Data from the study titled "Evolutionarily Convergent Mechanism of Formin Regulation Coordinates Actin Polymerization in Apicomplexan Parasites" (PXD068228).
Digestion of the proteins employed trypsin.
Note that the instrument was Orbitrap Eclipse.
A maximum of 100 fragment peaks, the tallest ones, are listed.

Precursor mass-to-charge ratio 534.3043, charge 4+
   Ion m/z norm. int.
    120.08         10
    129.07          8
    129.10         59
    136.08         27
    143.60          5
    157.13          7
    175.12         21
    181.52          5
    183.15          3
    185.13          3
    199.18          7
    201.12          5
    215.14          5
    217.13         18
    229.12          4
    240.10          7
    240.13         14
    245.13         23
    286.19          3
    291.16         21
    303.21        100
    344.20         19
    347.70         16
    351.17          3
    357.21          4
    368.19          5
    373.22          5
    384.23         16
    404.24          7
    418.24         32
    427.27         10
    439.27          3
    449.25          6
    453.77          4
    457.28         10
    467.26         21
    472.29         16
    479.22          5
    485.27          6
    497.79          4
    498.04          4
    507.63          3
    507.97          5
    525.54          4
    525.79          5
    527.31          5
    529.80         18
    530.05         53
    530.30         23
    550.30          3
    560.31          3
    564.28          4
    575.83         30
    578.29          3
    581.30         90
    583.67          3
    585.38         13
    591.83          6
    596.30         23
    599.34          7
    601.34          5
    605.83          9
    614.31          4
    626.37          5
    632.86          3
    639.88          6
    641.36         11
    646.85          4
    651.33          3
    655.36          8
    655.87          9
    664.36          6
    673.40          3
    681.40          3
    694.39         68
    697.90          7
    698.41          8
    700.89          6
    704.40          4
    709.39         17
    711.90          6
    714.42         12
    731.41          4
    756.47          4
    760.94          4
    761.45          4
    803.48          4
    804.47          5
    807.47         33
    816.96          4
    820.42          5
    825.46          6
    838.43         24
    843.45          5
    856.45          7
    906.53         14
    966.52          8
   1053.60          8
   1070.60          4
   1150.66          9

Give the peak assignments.
175.12 -> y1 +R, 303.21 -> y2 +K, 418.24 -> y3 +D, 581.30 -> y4 +Y, 291.16 -> y4++, 694.39 -> y5 +L, 347.70 -> y5++, 807.47 -> y6 +L, 404.24 -> y6++, 906.53 -> y7 +V, 453.77 -> y7++, 1053.60 -> y8 +F, 527.31 -> y8++, 1150.66 -> y9 +P, 575.83 -> y9++, 384.23 -> y9+++, 639.88 -> y10++ +K, 704.40 -> y11++ +E, 760.94 -> y12++ +L, 507.63 -> y12+++, 825.46 -> y13++ +E, 583.67 -> y14+++ +V, 626.37 -> y15+++ +K, 485.27 -> b4, 614.31 -> b5 +E, 856.45 -> b7 +LE, 664.36 -> b11++, 286.19 -> y2-NH3, 143.60 -> y2-NH3++, 564.28 -> y4-NH3, 816.96 -> y13-NH3++, 240.10 -> b2-H2O, 368.19 -> b3-H2O, 467.26 -> b4-H2O, 596.30 -> b5-H2O, 709.39 -> b6-H2O, 838.43 -> b7-H2O, 966.52 -> b8-H2O, 605.83 -> b10-H2O++, 655.36 -> b11-H2O++, 711.90 -> b12-H2O++, 529.80 -> parent-H2O++++, 530.05 -> parent-NH3++++, 201.12 -> internal VE-CO, 217.13 -> internal PF-CO, 229.12 -> internal VE, 245.13 -> internal PF, 344.20 -> internal PFV, 357.21 -> internal KVE, 373.22 -> internal KPF, 457.28 -> internal PFVL, 472.29 -> internal KPFV, 120.08 -> imm F, 136.08 -> imm Y, 507.97 -> y12+++ 13C, 530.30 -> parent-NH3++++ 13C

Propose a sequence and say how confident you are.
EQKVELEKPFVLLYDKR
How sure: very high
Runners-up: none close

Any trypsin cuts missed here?
It contains 2, located after K3 and K16.

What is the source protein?
Heat shock protein HSP60 (HSP60, A0A125YNH2), residues 232 to 248.